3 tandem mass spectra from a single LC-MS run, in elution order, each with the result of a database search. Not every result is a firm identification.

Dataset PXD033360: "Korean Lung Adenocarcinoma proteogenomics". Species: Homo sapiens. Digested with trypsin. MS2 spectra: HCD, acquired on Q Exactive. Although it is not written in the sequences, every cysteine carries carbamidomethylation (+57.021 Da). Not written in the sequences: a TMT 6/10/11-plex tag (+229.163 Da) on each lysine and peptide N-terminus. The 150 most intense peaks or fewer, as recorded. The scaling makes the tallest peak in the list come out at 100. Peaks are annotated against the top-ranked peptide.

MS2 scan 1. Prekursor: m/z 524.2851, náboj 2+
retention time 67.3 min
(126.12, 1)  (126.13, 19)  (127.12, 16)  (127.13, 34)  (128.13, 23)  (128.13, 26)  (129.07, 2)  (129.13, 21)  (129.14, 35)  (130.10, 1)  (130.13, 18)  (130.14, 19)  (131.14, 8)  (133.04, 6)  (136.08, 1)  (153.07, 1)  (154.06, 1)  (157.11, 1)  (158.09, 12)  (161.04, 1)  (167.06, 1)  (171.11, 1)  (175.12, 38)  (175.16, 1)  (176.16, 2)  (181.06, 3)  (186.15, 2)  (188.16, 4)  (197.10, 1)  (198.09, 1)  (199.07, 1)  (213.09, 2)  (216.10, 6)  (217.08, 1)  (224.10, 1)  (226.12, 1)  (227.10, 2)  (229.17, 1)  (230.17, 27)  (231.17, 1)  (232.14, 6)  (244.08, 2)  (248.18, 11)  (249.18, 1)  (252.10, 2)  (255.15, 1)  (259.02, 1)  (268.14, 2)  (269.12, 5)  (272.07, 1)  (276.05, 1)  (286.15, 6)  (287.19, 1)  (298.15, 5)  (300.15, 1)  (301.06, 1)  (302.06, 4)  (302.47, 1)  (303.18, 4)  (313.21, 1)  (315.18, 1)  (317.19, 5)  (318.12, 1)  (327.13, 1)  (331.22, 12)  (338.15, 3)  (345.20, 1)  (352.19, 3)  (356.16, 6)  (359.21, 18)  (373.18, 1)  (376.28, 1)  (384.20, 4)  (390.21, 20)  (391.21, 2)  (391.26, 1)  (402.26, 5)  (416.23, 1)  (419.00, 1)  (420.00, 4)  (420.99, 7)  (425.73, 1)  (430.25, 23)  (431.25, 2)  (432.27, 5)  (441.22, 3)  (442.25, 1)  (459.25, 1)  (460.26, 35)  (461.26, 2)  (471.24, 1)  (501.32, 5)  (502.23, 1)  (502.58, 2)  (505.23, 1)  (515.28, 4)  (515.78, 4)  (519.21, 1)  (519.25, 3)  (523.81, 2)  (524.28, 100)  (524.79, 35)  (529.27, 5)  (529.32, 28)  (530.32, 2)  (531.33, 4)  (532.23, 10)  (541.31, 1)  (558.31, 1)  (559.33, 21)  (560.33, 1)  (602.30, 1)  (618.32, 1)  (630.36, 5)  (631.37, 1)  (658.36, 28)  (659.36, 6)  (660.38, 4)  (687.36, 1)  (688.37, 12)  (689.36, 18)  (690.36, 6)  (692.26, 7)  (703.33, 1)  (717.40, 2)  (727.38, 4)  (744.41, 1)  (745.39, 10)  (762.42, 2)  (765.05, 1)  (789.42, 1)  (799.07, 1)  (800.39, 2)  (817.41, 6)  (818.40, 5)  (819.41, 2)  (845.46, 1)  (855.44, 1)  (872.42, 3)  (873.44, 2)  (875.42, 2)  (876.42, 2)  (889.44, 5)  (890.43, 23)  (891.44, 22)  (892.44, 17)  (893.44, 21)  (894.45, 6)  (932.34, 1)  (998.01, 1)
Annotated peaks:
- y1 +R, 175.12
- y2 +Q, 303.18
- y3 +S, 390.21
- y4 +E, 519.25
- y5 +V, 618.32
- y6 +A, 689.36
- b1 +E, 359.21
- b2 +A, 430.25
- b3 +V, 529.32
- b4 +E, 658.36
- b5 +S, 745.39
- y1-H2O, 157.11
- y1-NH3, 158.09
- y2-NH3, 286.15
- y3-NH3, 373.18
- y4-NH3, 502.23
- b5-H2O, 727.38
- b6-H2O, 855.44
- a1, 331.22
- a2, 402.26
- a3, 501.32
- a4, 630.36
- a5, 717.40
- precursor-H2O^2+, 515.28
- precursor-NH3^2+, 515.78
- precursor^2+, 524.28
- int. AV, 171.11
- int. SQ-H2O, 198.09
- int. ES-H2O, 199.07
- int. SQ, 216.10
- int. ES, 217.08
- int. AVE, 300.15
- cleaved tag, 230.17
- reporter ion, 126.12
- reporter ion, 126.13
- reporter ion, 127.12
- reporter ion, 127.13
- reporter ion, 128.13
- reporter ion, 128.13
- reporter ion, 129.13
- reporter ion, 129.14
- reporter ion, 130.13
- reporter ion, 130.14
- reporter ion, 131.14
- cleaved tag isotope, 231.17
- y3 isotope, 391.21
- b2 isotope, 431.25
- precursor^2+ isotope, 524.79
- b3 isotope, 530.32
- a4 isotope, 631.37
- b4 isotope, 659.36
- y6 isotope, 690.36
ID: EAVESQR
Confidence: very strong

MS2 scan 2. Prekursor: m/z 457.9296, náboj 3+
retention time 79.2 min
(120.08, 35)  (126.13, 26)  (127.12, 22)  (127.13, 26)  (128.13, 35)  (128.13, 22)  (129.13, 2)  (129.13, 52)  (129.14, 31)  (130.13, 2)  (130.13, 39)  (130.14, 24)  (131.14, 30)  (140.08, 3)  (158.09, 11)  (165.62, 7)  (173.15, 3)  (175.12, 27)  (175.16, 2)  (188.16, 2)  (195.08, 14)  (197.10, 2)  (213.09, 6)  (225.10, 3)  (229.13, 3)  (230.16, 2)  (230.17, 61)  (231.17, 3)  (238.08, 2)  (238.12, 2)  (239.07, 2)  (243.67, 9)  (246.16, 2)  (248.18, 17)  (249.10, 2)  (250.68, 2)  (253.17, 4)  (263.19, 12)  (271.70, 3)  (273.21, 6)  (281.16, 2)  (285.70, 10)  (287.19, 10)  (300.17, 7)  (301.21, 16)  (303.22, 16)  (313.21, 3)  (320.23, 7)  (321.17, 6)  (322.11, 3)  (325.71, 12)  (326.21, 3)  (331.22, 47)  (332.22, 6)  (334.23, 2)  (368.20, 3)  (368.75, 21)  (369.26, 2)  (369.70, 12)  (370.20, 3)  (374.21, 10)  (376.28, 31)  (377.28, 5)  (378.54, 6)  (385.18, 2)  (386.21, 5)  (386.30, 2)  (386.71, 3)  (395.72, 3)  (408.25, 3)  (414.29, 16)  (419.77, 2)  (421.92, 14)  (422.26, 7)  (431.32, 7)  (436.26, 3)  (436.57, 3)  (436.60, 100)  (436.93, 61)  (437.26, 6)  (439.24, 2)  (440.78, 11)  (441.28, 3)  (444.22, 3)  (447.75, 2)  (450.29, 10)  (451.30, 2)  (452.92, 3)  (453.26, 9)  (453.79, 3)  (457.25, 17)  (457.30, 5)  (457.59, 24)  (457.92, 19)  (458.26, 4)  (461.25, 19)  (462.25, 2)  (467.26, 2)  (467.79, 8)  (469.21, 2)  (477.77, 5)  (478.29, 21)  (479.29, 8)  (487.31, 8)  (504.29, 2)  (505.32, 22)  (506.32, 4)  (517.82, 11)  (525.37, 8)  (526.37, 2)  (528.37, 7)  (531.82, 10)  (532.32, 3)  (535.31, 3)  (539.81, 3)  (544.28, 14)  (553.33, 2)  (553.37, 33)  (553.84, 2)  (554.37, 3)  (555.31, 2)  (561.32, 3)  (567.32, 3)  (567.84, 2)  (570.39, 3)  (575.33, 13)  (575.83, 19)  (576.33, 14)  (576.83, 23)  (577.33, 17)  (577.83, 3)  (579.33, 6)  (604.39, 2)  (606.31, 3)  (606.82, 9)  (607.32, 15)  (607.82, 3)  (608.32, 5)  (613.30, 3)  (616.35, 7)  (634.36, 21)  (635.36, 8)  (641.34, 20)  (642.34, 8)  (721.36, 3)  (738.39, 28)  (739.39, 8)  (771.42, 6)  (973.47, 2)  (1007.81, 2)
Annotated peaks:
- y1 +R, 175.12
- y2 +A, 246.16
- y3 +Q, 374.21
- y4 +S, 461.25
- b1 +A, 301.21
- b2 +L, 414.29
- b3 +R, 570.39
- b3^2+, 285.70
- b4^2+ +P, 334.23
- y1-NH3, 158.09
- y2-NH3, 229.13
- y4-NH3, 444.22
- y5-CH4SO, 544.28
- y6-CH4SO, 641.34
- y7-CH4SO, 738.39
- b3-NH3, 553.37
- b4-NH3^2+, 325.71
- b8-NH3^2+, 555.31
- a1, 273.21
- a2, 386.30
- precursor-CH4SO^3+, 436.60
- cleaved tag, 230.17
- reporter ion, 126.13
- reporter ion, 127.12
- reporter ion, 127.13
- reporter ion, 128.13
- reporter ion, 128.13
- reporter ion, 129.13
- reporter ion, 129.13
- reporter ion, 129.14
- reporter ion, 130.13
- reporter ion, 130.13
- reporter ion, 130.14
- reporter ion, 131.14
- cleaved tag isotope, 231.17
- b4-NH3^2+ isotope, 326.21
- precursor-CH4SO^3+ isotope, 436.93
- precursor-CH4SO^3+ 2nd isotope, 437.26
- y4 isotope, 462.25
- b3-NH3 isotope, 554.37
- y6-CH4SO isotope, 642.34
- y7-CH4SO isotope, 739.39
ID: ALRPPM(ox)SQAR
Confidence: very strong

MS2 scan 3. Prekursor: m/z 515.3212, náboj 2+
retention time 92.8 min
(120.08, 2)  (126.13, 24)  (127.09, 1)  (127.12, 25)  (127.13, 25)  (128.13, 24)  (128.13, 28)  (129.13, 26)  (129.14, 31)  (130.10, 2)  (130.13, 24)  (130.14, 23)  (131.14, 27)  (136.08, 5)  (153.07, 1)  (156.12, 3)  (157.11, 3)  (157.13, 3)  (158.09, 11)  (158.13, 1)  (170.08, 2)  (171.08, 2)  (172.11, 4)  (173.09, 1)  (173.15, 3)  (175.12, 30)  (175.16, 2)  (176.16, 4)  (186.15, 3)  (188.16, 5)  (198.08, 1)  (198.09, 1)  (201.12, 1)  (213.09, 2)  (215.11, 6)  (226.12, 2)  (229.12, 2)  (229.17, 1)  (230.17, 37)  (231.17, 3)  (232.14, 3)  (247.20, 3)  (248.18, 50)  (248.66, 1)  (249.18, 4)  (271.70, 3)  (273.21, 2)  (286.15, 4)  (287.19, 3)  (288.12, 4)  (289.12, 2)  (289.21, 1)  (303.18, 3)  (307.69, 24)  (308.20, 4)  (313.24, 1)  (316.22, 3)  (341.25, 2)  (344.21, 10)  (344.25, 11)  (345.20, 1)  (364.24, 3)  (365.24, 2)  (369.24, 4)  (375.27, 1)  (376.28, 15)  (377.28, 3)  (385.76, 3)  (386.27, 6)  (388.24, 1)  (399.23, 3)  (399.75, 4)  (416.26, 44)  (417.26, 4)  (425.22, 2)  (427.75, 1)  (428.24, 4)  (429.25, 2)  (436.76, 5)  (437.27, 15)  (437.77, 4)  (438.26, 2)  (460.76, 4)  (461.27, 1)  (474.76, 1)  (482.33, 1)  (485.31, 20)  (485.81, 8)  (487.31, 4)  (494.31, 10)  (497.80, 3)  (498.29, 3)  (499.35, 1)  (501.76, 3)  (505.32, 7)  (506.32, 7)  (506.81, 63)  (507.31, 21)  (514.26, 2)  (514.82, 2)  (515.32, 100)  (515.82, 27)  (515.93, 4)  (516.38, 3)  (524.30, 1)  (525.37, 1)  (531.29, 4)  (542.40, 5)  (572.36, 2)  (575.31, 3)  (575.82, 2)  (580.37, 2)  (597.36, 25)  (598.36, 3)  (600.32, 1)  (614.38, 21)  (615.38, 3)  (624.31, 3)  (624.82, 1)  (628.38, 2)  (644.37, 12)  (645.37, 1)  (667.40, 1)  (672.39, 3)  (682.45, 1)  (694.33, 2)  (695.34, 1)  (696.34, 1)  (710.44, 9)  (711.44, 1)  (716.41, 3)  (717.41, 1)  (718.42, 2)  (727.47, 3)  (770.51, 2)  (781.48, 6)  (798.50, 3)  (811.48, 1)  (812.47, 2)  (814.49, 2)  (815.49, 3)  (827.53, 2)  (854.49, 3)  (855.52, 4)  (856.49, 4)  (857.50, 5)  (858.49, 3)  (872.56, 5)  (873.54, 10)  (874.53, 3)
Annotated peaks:
- y1 +R, 175.12
- y2 +G, 232.14
- y3 +A, 303.18
- y4 +L, 416.26
- y5 +D, 531.29
- y6 +L, 644.37
- b1 +R, 386.27
- b2 +L, 499.35
- b3 +D, 614.38
- b4 +L, 727.47
- b4^2+, 364.24
- b5 +A, 798.50
- b5^2+, 399.75
- b6 +G, 855.52
- y1-H2O, 157.11
- y1-NH3, 158.09
- y2-NH3, 215.11
- y3-NH3, 286.15
- y4-NH3, 399.23
- b2-NH3, 482.33
- b3-NH3, 597.36
- b4-NH3, 710.44
- b5-NH3, 781.48
- a5, 770.51
- a6, 827.53
- precursor-H2O^2+, 506.32
- precursor-NH3^2+, 506.81
- precursor^2+, 515.32
- int. LD-CO, 201.12
- int. LD, 229.12
- cleaved tag, 230.17
- reporter ion, 126.13
- reporter ion, 127.12
- reporter ion, 127.13
- reporter ion, 128.13
- reporter ion, 128.13
- reporter ion, 129.13
- reporter ion, 129.14
- reporter ion, 130.13
- reporter ion, 130.14
- reporter ion, 131.14
- cleaved tag isotope, 231.17
- y4 isotope, 417.26
- precursor-NH3^2+ isotope, 507.31
- precursor^2+ isotope, 515.82
- b3-NH3 isotope, 598.36
- b3 isotope, 615.38
- y6 isotope, 645.37
- b4-NH3 isotope, 711.44
ID: RLDLAGR
Confidence: weak
Close rivals: RLDIAGR, very weak; RIDIAGR, very weak
The sequence fits with Ile and with Leu.